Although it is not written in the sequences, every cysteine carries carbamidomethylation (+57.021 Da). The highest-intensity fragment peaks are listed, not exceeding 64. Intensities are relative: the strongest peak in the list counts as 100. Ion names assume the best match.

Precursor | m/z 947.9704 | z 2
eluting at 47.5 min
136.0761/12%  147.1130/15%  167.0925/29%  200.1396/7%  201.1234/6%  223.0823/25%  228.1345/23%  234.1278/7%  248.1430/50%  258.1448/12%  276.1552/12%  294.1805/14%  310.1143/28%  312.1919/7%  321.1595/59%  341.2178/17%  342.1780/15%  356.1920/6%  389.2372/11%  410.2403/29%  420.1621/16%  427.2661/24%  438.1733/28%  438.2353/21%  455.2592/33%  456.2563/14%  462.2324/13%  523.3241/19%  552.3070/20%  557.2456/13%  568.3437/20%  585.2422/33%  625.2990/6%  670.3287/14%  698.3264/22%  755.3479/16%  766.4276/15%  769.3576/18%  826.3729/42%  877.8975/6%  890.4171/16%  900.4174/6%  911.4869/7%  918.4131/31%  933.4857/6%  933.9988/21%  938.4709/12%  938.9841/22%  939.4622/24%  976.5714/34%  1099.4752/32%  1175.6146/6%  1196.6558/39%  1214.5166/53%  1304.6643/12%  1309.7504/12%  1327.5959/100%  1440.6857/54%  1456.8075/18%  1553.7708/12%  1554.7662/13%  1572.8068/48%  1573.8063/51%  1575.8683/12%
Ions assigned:
  147.11 y1 +K
  276.16 y2 +E
  462.23 y3 +W
  625.30 y4 +Y
  769.36 y6 +GS
  826.37 y7 +G
  939.46 y8 +I
  1214.52 y10 +DC
  1327.60 y11 +L
  1440.69 y12 +I
  1553.77 y13 +L
  228.13 b3 +AGV
  342.18 b4 +N
  455.26 b5 +L
  568.34 b6 +I
  258.14 y2-H2O
  438.24 b5-NH3
  938.47 b9-H2O
  200.14 a3
  427.27 a5
  341.22 internal-NLI
  136.08 Y immonium
  1554.77 y13 isotope
Hits:
#1 AGVNLILDCIGGSYWEK (confidence 0.99)
Modifications: only the fixed ones
Chemical formula: C85H131N21O26S
Error: -1.7 ppm
Source protein: Quinone oxidoreductase PIG3 (TP53I3, Q53FA7)
Organism: Homo sapiens
Residues the ladder does not order: A1-V3, D8-C9, G12-S13

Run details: Taxon: Homo sapiens. Recorded for this sample: run type: fraction series; strain: Hep3B; material: cells; health: hepatocellular carcinoma; method: Q Exactive, data-dependent LC-MS/MS; fraction: fraction 15. For these spectra the fragmentation method was HCD.